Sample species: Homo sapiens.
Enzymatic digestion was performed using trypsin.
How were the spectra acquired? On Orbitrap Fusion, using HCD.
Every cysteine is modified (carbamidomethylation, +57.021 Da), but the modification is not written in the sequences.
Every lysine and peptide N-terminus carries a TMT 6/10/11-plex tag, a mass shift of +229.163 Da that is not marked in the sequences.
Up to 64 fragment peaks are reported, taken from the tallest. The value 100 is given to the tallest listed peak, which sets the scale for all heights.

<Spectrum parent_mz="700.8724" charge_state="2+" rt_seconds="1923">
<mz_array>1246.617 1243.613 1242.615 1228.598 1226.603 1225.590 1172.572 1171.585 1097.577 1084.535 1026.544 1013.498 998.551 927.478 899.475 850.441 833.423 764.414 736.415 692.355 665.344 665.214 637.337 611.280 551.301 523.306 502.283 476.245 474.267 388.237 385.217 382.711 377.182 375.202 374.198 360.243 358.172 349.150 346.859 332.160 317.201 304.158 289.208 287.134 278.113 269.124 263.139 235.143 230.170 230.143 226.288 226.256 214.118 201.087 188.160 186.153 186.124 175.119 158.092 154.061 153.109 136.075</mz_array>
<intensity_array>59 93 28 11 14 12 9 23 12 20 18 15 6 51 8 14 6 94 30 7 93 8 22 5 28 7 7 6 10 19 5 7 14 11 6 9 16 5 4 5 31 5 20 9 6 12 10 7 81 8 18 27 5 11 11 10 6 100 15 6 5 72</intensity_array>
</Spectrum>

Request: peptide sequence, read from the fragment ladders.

Precursor m/z 700.8724 at 2+ works out to 1399.730 Da neutral mass.

The y series is read from the C-terminus and starts from water plus a proton (19.018):
y1 175.119: +156.101 = R
y2 304.158: +129.039 = E
y3 375.202: +71.044 = A
y4 474.267: +99.065 = V
y5 637.337: +163.070 = Y
y7 850.441: +213.104 = a gap that fits G + R, or N + V (order open)
y8 1013.498: +163.057 = Y
y9 1084.535: +71.037 = A
From the last y ion to the intact peptide (MH+): 316.20 = S with the terminal +229.16

b fragments, read from the N-terminus, starting with one proton (1.007):
b1 317.201: +316.194 = S with the terminal +229.16
b2 388.237: +71.036 = A
b3 551.301: +163.064 = Y
b4 665.344: +114.043 = N
b5 764.414: +99.070 = V
b6 927.478: +163.064 = Y
b7 1026.544: +99.066 = V
b8 1097.577: +71.033 = A
b9 1226.603: +129.026 = E
The gap from the last b ion to the whole peptide (MH+, less water) is 156.12, which corresponds to R

We match the spectrum to SAYNVYVAER, calculated mass 1399.730 Da.

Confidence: high
Assignments:
ion	m/z
y(1)	175.119
y(2)	304.158
y(3)	375.202
y(4)	474.267
y(5)	637.337
y(7)	850.441
y(8)	1013.498
y(9)	1084.535
b(1)	317.201
b(2)	388.237
b(3)	551.301
b(4)	665.344
b(5)	764.414
b(6)	927.478
b(7)	1026.544
b(8)	1097.577
b(9)	1226.603
y(1)-NH3	158.092
y(2)-NH3	287.134
y(3)-NH3	358.172
y(7)-NH3	833.423
a(1)	289.208
a(2)	360.243
a(3)	523.306
a(5)	736.415
a(6)	899.475
a(7)	998.551
p-NH3++	692.355
NV-CO internal	186.124
AE internal	201.087
NV internal	214.118
VY-CO internal	235.143
VY internal	263.139
YN internal	278.113
AYN internal	349.150
YNV internal	377.182
NVYV internal	476.245
Y immonium	136.075
intact tag	230.170